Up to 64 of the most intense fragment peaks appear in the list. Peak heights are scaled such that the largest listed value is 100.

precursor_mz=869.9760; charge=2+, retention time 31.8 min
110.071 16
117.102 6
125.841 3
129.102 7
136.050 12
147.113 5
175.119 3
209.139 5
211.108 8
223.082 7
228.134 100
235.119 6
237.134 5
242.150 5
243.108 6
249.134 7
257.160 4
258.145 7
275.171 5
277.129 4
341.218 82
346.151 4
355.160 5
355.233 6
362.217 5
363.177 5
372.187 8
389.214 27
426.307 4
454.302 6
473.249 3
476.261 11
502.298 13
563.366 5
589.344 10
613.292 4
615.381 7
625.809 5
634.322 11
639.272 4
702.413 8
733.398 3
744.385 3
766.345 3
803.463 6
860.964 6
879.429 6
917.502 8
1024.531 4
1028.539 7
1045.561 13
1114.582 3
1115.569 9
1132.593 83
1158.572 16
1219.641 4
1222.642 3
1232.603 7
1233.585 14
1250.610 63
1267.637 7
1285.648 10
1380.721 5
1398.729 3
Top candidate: VQLLH(+15.99)SQNTSLINQK
Match probability: 0.90
Runners-up: none found
PTMs: oxidation on H5
Labelled peaks:
  110.07 immonium H
  129.10 y1-18
  147.11 y1
  211.11 b2-17
  228.13 b2
  242.15 internal QL
  243.11 internal QN
  257.16 y2-18
  258.15 y2-17
  275.17 y2
  341.22 b3
  355.23 internal QLL
  372.19 y3-17
  389.21 y3
  426.31 a4
  454.30 b4
  502.30 y4
  589.34 b5-18
  615.38 y5
  634.32 y11-18(2+)
  702.41 y6
  803.46 y7
  860.96 parent-18(2+)
  917.50 y8
  1028.54 y9-17
  1045.56 y9
  1114.58 y10-18
  1115.57 y10-17
  1132.59 y10
  1219.64 b11-18
  1267.64 y11-18
  1285.65 y11
  1380.72 y12-18
  1398.73 y12

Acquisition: The biological material was derived from Homo sapiens. Conditions of this sample: material: right atrium biopsy; clinical group: mitral valve regurgitation; fraction: 4. Proteins were digested with trypsin. The mass spectrometer used was Q Exactive, with HCD as the fragmentation method.